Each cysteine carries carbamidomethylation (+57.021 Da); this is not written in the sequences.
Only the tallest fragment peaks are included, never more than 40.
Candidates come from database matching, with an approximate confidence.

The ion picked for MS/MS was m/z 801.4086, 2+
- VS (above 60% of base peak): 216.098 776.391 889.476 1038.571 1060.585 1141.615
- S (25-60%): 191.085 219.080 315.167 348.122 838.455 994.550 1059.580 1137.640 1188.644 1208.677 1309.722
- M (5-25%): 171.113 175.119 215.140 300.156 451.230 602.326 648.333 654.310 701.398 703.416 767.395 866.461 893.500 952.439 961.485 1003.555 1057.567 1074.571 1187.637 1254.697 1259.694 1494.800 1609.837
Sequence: SMEIFTYDEIILK (90%)
Theoretical neutral mass: 1600.8058 Da; Mass error: -2.0 ppm; Share of listed intensity explained: 21%; Precursor neutral mass: 1600.803 Da
Peaks accounted for: 191.085 a2, 219.080 b2, 348.122 b3, 893.500 y7, 994.550 y8, 1141.615 y9, 1254.697 y10

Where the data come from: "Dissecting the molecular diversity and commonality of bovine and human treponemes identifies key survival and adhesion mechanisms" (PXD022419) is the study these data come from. Sample details: organism: Treponema phagedenis; material: cell pellet. Protein digestion was performed with trypsin. Data were collected on Q Exactive.